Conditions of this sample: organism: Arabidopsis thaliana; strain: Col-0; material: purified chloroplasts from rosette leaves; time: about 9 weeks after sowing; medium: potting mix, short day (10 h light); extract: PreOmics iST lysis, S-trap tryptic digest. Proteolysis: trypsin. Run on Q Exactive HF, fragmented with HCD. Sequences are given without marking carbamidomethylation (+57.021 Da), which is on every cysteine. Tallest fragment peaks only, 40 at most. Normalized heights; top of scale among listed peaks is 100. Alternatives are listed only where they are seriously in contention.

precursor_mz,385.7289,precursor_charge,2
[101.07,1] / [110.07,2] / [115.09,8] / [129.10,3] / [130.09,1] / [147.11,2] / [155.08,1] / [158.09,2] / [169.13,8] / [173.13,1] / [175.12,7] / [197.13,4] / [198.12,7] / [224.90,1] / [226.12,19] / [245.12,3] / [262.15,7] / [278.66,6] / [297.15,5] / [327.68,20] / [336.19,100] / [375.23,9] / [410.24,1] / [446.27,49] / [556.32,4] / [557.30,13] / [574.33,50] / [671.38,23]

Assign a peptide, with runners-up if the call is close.
#1 VPQALSR | high

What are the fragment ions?
101.07  imm. Q
158.09  y1-NH3
169.13  a2
175.12  y1
197.13  b2
198.12  PQ-CO internal
226.12  PQ internal
245.12  y2-NH3
262.15  y2
278.66  y5-H2O^2
297.15  PQA internal
327.68  y6-NH3^2
336.19  y6^2
375.23  y3
410.24  PQAL internal
446.27  y4
556.32  y5-H2O
557.30  y5-NH3
574.33  y5
671.38  y6